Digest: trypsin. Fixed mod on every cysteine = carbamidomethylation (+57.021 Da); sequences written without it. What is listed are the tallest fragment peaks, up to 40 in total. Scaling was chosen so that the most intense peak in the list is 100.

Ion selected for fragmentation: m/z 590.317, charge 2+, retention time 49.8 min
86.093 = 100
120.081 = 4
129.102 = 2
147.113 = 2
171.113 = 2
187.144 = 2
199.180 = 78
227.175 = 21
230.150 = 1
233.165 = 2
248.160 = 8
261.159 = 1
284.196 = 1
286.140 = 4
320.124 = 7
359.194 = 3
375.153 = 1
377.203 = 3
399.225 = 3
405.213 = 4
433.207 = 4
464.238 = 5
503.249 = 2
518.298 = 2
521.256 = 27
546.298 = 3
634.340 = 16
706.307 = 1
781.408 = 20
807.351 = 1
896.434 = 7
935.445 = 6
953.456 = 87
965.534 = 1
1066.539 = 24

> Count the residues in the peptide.
11 residues.

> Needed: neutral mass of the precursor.
1178.619 Da [(m/z − 1.00728) × 2].

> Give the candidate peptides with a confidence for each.
ILGDFIGSETK (confidence 0.99)

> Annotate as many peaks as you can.
120.08 = imm(F); 129.10 = y1-18; 147.11 = y1; 171.11 = internal-LG; 199.18 = a2; 227.18 = b2; 230.15 = y2-18; 233.17 = internal-FI-28; 248.16 = y2; 261.16 = internal-FI; 284.20 = b3; 286.14 = internal-LGD; 320.12 = internal-GDF; 359.19 = y3-18; 375.15 = internal-GSET; 377.20 = y3; 399.23 = b4; 405.21 = internal-FIGS; 433.21 = internal-LGDF; 464.24 = y4; 503.25 = y5-18; 521.26 = y5; 634.34 = y6; 781.41 = y7; 896.43 = y8; 935.45 = y9-18; 953.46 = y9; 1066.54 = y10

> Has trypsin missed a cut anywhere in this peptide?
No site was missed.

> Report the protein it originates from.
Ribosome maturation protein SDO1 (SMACR_01910, A0A8S8ZYL1), residues 289 to 299.